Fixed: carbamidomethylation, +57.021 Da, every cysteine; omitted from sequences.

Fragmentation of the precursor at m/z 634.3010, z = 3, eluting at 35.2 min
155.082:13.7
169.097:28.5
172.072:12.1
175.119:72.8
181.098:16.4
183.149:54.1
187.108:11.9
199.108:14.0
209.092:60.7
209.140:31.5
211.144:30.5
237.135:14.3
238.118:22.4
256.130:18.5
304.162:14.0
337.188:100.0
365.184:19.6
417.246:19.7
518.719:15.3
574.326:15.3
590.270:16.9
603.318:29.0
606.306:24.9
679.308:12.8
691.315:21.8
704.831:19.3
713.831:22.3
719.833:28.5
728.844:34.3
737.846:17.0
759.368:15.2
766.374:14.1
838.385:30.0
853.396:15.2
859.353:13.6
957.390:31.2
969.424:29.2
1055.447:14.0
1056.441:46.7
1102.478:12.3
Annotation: no ion series assigned
Best hit: unidentified

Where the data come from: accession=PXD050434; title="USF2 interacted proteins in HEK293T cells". Sample origin: Homo sapiens. The sample: strain: HEK293T; material: cells; genotype: overexpression of GFP-USF2; treatment: GFP-Trap pull-down (bait GFP-USF2); extract: GFP-Trap eluate. Protease for the digest: trypsin. Peptides were fragmented with HCD and the spectra were recorded on Orbitrap Exploris 240.